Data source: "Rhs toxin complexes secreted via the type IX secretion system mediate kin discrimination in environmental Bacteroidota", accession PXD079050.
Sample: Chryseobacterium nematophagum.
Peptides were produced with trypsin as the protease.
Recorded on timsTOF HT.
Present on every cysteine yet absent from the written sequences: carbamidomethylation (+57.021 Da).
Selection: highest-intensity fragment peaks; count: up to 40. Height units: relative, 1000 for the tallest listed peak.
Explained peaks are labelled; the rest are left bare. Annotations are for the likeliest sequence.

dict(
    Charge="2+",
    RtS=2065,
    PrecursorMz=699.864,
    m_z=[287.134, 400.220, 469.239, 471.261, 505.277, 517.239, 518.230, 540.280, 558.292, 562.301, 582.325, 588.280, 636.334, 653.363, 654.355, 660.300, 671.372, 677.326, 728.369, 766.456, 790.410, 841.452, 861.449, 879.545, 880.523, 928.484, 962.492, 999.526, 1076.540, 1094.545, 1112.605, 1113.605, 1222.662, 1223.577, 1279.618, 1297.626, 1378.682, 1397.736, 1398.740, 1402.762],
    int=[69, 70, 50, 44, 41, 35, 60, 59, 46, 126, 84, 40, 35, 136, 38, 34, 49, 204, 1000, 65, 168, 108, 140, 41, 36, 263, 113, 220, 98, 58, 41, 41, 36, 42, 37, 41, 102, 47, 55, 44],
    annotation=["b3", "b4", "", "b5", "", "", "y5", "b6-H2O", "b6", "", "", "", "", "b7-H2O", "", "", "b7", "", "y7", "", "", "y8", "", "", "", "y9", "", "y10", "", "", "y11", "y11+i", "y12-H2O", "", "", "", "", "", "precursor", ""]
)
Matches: {"TGQLASIPIGDNGR": "very likely, 90%"}
Modified residues: none
Share of listed intensity explained: 57%
Bond coverage: 6 of 13
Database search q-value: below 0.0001
Precursor neutral mass: 1397.713 Da
Order not fixed by the main ion series: T1-Q3, P8-I9, G10-R14